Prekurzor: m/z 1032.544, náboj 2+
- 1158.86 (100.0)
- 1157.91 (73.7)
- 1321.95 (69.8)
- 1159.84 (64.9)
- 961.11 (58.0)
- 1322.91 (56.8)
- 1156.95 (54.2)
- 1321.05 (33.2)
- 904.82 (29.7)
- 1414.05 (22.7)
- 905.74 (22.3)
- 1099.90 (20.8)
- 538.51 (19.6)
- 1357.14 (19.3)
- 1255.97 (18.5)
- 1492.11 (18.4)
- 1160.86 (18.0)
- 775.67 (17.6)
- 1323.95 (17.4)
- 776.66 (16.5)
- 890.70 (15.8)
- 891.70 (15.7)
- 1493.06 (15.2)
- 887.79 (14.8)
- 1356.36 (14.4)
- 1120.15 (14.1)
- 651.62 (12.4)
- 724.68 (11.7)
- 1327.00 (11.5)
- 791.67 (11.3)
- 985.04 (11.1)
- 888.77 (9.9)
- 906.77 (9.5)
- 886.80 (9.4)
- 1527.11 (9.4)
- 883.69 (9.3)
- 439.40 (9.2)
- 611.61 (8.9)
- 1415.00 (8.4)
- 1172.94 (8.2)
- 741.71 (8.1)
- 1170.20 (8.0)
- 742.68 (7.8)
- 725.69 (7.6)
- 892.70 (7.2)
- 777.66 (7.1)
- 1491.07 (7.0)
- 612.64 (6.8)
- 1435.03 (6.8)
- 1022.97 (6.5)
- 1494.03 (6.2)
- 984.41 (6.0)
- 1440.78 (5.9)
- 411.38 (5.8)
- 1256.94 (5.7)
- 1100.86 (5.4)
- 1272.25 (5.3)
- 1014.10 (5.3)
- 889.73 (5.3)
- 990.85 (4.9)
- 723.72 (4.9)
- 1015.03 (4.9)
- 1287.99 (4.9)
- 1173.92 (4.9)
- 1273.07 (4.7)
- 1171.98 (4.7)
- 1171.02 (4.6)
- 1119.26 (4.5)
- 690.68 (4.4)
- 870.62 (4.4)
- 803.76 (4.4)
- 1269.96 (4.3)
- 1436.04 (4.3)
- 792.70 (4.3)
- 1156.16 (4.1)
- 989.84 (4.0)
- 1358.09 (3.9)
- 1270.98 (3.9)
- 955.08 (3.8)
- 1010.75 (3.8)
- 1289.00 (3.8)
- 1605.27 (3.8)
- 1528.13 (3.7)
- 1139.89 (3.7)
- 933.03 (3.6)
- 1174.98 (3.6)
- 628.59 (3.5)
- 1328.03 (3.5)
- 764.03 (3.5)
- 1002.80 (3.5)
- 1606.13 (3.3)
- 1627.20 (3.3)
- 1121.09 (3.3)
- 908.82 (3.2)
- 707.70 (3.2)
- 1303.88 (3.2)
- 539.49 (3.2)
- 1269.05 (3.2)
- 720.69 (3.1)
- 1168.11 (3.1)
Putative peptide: (pyro)-QVDIVISAVGPAQIHDQYK 0.99
Modified residues: cyclisation to pyroglutamate on the N-terminus
Theoretical neutral mass: 2063.0688 Da
Share of listed intensity explained: 22%
Cleavages seen: 11 of 18
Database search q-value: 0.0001
Source protein: NmrA-like domain-containing protein (SELMODRAFT_269122, D8SSR4)
Protein's organism: Selaginella moellendorffii
Ion assignments:
| m/z | ion |
|---|---|
| 690.68 | y5 |
| 803.76 | y6 +I |
| 1002.80 | y8 +AQ |
| 1099.90 | y9 +P |
| 1156.95 | y10 +G |
| 1255.97 | y11 +V |
| 1327.00 | y12 +A |
| 1414.05 | y13 +S |
| 707.70 | y13(2+) |
| 1527.11 | y14 +I |
| 439.40 | b4 |
| 538.51 | b5 +V |
| 651.62 | b6 +I |
| 908.82 | b9 +SAV |
| 1627.20 | b16 |
| 1139.89 | y10-NH3 |
| 720.69 | b7-H2O |
| 791.67 | b8-H2O |
| 890.70 | b9-H2O |
| 1357.14 | b14-H2O |
| 539.49 | b5 iso1 |
| 1100.86 | y9 iso1 |
| 1256.94 | y11 iso1 |
| 1328.03 | y12 iso1 |
| 1415.00 | y13 iso1 |
| 1528.13 | y14 iso1 |

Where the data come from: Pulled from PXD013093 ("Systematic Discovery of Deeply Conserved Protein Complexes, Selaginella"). Taxon: Selaginella moellendorffii. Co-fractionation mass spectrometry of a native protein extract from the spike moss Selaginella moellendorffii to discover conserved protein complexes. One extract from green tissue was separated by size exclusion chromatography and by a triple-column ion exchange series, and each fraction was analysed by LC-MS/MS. Experimental condition: run type: fraction series; material: green tissue; extract: native protein extract, size exclusion chromatography; fraction: SEC fraction 26. The digesting enzyme was trypsin. Measurements were performed with Orbitrap Fusion Lumos as the instrument. Fragment tolerance: 0.5 m/z.